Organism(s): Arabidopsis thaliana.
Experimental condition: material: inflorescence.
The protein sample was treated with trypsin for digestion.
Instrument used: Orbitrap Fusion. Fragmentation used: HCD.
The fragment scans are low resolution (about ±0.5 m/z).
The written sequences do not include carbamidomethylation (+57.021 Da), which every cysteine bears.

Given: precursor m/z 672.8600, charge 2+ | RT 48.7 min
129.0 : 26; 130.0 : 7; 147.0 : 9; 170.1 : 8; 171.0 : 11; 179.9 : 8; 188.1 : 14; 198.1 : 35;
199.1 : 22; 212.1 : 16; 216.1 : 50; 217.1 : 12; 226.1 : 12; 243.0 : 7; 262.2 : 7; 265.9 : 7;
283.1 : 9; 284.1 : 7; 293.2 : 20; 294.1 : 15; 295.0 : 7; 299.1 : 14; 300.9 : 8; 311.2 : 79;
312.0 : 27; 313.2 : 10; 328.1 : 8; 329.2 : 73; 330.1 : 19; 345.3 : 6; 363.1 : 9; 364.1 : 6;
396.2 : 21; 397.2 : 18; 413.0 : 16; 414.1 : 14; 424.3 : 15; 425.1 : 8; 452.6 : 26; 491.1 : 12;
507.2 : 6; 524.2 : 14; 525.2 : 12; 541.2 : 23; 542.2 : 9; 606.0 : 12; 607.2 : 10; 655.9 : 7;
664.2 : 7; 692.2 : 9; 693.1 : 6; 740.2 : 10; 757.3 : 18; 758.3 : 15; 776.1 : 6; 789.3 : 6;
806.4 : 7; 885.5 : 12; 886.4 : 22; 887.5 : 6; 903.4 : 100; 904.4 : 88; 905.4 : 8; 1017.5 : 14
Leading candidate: QSLIPNSNKTDK - confident
Modifications: none; Monoisotopic mass: 1343.7045 Da; Error: +0.7 ppm; Explained intensity: 45%; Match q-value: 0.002; Measured neutral mass: 1343.705 Da; Specificity: one end was not made by the enzyme; Order taken from the database: Q1-S2
Fragment matches:
147.0 y1
262.2 y2
363.1 y3
491.1 y4
692.2 y6
806.4 y7
903.4 y8
216.1 b2
329.2 b3
740.2 b7
129.0 y1-H2O
345.3 y3-H2O
789.3 y7-NH3
885.5 y8-H2O
886.4 y8-NH3
198.1 b2-H2O
311.2 b3-H2O
424.3 b4-H2O
188.1 a2
887.5 y8-NH3 iso1